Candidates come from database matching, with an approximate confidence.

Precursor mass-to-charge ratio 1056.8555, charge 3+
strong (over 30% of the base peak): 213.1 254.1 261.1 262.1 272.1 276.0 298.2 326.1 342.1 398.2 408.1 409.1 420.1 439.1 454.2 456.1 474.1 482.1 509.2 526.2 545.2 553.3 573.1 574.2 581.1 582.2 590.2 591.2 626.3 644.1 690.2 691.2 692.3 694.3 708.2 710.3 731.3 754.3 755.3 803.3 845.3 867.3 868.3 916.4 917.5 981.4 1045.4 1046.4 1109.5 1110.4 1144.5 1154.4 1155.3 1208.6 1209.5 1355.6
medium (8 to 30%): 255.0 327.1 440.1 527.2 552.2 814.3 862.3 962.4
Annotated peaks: {"261.1": "y2", "408.1": "y3", "754.3": "y6", "867.3": "y7", "1109.5": "y9", "1208.6": "y10", "845.3": "y15++", "591.2": "b6", "862.3": "b9", "1154.4": "b11", "981.4": "b19++", "962.4": "y8-H2O", "474.1": "b5-H2O", "731.3": "b8-H2O or b14-H2O++", "755.3": "y6 isotope", "1110.4": "y9 isotope", "1155.3": "b11 isotope"}
Assignment: EGM[Oxidation]TGVASLYEPDIPSSPLVEIIM[Oxidation]QAFNK
Certainty: high
Mods: oxidation on M3 and oxidation on M24; Chemical formula: C140H222N32O47S2; Theoretical neutral mass: 3167.5407 Da; Intensity explained: 30%; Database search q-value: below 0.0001

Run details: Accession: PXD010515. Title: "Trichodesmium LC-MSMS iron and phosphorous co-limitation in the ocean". The sample comes from Trichodesmium erythraeum IMS101. Recorded for this sample: strain: IMS101. Protease: trypsin. The experiment used Orbitrap Fusion as its mass spectrometer. Fragment tolerance: 0.5 m/z.